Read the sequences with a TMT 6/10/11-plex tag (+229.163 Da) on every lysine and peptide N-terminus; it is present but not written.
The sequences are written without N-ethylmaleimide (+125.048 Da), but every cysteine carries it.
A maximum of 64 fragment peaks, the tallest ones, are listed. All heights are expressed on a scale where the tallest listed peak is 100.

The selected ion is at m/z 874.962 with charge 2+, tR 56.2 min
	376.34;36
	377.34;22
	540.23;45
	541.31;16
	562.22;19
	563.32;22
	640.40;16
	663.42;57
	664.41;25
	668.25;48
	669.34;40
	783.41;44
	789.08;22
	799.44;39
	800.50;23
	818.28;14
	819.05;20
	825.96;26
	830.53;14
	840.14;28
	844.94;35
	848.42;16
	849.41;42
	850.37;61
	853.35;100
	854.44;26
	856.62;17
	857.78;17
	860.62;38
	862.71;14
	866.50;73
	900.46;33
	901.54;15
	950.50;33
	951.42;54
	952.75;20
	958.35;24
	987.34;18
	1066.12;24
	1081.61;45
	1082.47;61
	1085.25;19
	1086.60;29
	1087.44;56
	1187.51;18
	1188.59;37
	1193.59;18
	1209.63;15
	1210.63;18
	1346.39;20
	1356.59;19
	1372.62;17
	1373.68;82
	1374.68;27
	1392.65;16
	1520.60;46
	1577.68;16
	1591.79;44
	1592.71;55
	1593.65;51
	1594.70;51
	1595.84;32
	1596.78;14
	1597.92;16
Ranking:
- FYQMTGETWK [99%]
Modified residues: only the fixed ones | Explained intensity: 33% | Backbone bonds with an ion: 8 of 9 | Protein match: UBX domain-containing protein 8 (Ubxn8, Q9QZ49) | Protein's organism: Mus musculus | Order not fixed by the main ion series: G6-E7
Peak annotations:
	376.34;36 [y1]
	377.34;22 [none]
	540.23;45 [b2]
	541.31;16 [none]
	562.22;19 [y2]
	563.32;22 [none]
	640.40;16 [a3]
	663.42;57 [y3]
	664.41;25 [y3 13C]
	668.25;48 [b3]
	669.34;40 [none]
	783.41;44 [none]
	789.08;22 [none]
	799.44;39 [b4]
	800.50;23 [b4 13C]
	818.28;14 [none]
	819.05;20 [none]
	825.96;26 [none]
	830.53;14 [none]
	840.14;28 [none]
	844.94;35 [none]
	848.42;16 [none]
	849.41;42 [y5]
	850.37;61 [none]
	853.35;100 [none]
	854.44;26 [none]
	856.62;17 [none]
	857.78;17 [none]
	860.62;38 [none]
	862.71;14 [none]
	866.50;73 [none]
	900.46;33 [b5]
	901.54;15 [b5 13C]
	950.50;33 [y6]
	951.42;54 [none]
	952.75;20 [none]
	958.35;24 [none]
	987.34;18 [none]
	1066.12;24 [none]
	1081.61;45 [y7]
	1082.47;61 [none]
	1085.25;19 [none]
	1086.60;29 [b7]
	1087.44;56 [none]
	1187.51;18 [b8]
	1188.59;37 [none]
	1193.59;18 [none]
	1209.63;15 [y8]
	1210.63;18 [none]
	1346.39;20 [none]
	1356.59;19 [b9-NH3]
	1372.62;17 [y9]
	1373.68;82 [b9]
	1374.68;27 [b9 13C]
	1392.65;16 [none]
	1520.60;46 [none]
	1577.68;16 [none]
	1591.79;44 [none]
	1592.71;55 [none]
	1593.65;51 [none]
	1594.70;51 [none]
	1595.84;32 [none]
	1596.78;14 [none]
	1597.92;16 [none]

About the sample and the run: Taxonomy: Mus musculus. The study developed a mass spectrometric method to detect selenium incorporated into proteins in place of sulfur, focusing on thermogenic adipose tissue in mice. It examined facultative selenocysteine incorporation at cysteine sites such as UCP1 C253 and the effect of dietary selenium supplementation. The proteins were cleaved with trypsin. Spectra were recorded on LTQ Orbitrap Velos using CID fragmentation. Expect fragment mass errors of up to 0.5 m/z.